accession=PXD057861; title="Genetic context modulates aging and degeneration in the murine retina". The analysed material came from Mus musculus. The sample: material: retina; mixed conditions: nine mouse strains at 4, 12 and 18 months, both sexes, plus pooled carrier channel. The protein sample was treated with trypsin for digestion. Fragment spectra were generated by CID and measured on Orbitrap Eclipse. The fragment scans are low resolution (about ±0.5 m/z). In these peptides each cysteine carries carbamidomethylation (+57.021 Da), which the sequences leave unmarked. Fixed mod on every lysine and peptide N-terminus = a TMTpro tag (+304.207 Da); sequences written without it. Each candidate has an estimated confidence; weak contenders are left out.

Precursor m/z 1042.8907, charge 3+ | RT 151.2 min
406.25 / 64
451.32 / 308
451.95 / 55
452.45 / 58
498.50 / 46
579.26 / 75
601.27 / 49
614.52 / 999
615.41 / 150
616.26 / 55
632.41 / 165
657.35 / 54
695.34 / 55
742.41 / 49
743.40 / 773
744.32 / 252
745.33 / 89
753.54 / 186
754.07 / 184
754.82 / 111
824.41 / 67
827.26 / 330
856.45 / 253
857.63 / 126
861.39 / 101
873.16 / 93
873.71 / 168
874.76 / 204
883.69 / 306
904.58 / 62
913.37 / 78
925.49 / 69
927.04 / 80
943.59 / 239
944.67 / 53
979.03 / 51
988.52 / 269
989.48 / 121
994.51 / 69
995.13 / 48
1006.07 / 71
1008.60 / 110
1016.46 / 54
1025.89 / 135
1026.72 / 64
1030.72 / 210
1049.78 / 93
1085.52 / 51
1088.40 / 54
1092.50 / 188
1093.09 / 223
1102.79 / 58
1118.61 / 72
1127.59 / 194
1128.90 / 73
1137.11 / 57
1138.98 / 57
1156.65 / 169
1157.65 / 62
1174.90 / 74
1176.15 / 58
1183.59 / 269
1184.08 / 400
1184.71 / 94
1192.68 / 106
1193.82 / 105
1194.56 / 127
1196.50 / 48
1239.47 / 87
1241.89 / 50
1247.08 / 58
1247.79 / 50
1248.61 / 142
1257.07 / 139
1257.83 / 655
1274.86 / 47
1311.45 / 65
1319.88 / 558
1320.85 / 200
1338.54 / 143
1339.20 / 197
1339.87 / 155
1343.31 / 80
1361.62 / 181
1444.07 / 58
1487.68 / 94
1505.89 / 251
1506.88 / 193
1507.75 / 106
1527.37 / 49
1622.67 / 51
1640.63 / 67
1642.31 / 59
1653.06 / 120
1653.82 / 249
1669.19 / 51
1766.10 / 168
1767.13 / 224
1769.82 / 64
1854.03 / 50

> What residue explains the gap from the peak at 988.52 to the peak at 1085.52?
Difference 97.00, in line with proline (P) (residue mass 97.05).

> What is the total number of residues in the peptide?
Residues: 21.

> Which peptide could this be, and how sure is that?
TLLLQDPAYWFLSDESSLEYK (confidence 99%)

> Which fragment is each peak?
406.25 = b1; 451.32 = y1; 614.52 = y2; 615.41 = y2 isotope; 632.41 = b3; 743.40 = y3; 744.32 = y3 isotope; 753.54 = b10++; 827.26 = b11++; 856.45 = y4; 857.63 = y4 isotope; 873.71 = b5; 874.76 = b12-H2O++; 883.69 = b12++; 904.58 = y12++; 925.49 = y5-H2O; 927.04 = b13++; 943.59 = y5; 944.67 = y5 isotope; 988.52 = b6; 989.48 = b6 isotope; 1030.72 = y6; 1085.52 = b7; 1092.50 = b16++; 1118.61 = y16-H2O++; 1127.59 = y16++; 1156.65 = b8; 1157.65 = b8 isotope; 1184.08 = b18-H2O++; 1192.68 = b18++; 1257.07 = b19++; 1274.86 = y8; 1319.88 = b9; 1320.85 = b9 isotope; 1338.54 = b20++; 1361.62 = y9; 1505.89 = b10; 1506.88 = b10 isotope; 1653.06 = b11; 1766.10 = b12; 1767.13 = b12 isotope

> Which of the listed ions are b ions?
b1, b3, b5, b6, b7, b8, b9, b10, b11, b12, b13, b16, b18, b19 and b20.

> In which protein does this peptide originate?
SURP and G-patch domain-containing protein 2 (Sugp2, Q8CH09), residues 591 to 611.